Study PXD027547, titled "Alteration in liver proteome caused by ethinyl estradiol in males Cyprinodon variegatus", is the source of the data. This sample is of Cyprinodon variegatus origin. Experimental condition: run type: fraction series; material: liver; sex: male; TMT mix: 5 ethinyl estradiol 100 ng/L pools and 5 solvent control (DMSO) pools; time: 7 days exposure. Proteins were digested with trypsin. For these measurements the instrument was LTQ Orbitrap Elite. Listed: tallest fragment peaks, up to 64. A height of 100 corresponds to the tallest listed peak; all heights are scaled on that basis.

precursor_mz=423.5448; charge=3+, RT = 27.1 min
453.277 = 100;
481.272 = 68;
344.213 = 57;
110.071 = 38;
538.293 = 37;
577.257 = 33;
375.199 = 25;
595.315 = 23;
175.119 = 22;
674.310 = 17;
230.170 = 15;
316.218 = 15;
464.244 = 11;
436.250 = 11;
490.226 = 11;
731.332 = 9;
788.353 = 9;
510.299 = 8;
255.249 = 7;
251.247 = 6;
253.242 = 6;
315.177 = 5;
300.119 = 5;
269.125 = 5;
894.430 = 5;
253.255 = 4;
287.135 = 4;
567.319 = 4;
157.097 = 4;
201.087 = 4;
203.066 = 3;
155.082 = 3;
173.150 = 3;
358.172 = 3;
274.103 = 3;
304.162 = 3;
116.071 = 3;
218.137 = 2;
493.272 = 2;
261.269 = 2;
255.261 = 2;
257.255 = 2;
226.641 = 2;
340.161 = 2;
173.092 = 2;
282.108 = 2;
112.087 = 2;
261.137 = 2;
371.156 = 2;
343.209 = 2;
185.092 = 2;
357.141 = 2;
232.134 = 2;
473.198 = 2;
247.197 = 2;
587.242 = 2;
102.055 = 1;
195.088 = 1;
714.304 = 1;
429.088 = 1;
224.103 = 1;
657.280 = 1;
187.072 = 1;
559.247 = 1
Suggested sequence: (+229.16)-NHGGPSDAER
Estimated confidence: very high, 99%
Mods: a TMT 6/10/11-plex tag on the N-terminus; Chemical formula: C48[13C]4H82N17[15N]O19; Explained intensity: 88%; Neutral mass: 1267.613 Da; Stretches of unproven order: none
Peak labels:
453.277 = 100 a2;
481.272 = 68 b2;
344.213 = 57 b1;
110.071 = 38 imm. H;
538.293 = 37 b3;
577.257 = 33 y5;
375.199 = 25 y3;
595.315 = 23 b4;
175.119 = 22 y1;
674.310 = 17 y6;
230.170 = 15 whole tag;
316.218 = 15 a1;
464.244 = 11 b2-NH3;
436.250 = 11 n/a;
490.226 = 11 y4;
731.332 = 9 y7;
788.353 = 9 y8;
510.299 = 8 a3;
255.249 = 7 n/a;
251.247 = 6 n/a;
253.242 = 6 n/a;
315.177 = 5 n/a;
300.119 = 5 PSD internal;
269.125 = 5 n/a;
894.430 = 5 b7;
253.255 = 4 n/a;
287.135 = 4 y2-NH3;
567.319 = 4 a4;
157.097 = 4 PS-CO internal;
201.087 = 4 AE internal;
203.066 = 3 SD internal;
155.082 = 3 GP internal;
173.150 = 3 n/a;
358.172 = 3 y3-NH3;
274.103 = 3 SDA internal;
304.162 = 3 y2;
116.071 = 3 n/a;
218.137 = 2 n/a;
493.272 = 2 n/a;
261.269 = 2 n/a;
255.261 = 2 n/a;
257.255 = 2 n/a;
226.641 = 2 n/a;
340.161 = 2 n/a;
173.092 = 2 AE-CO internal;
282.108 = 2 PSD-H2O internal;
112.087 = 2 imm. R-NH3;
261.137 = 2 b3-NH3++;
371.156 = 2 PSDA internal;
343.209 = 2 n/a;
185.092 = 2 PS internal;
357.141 = 2 GPSD internal;
232.134 = 2 b2-H2O++;
473.198 = 2 y4-NH3;
247.197 = 2 n/a;
587.242 = 2 n/a;
102.055 = 1 imm. E;
195.088 = 1 HG internal;
714.304 = 1 y7-NH3;
429.088 = 1 n/a;
224.103 = 1 n/a;
657.280 = 1 y6-NH3;
187.072 = 1 DA internal;
559.247 = 1 y5-H2O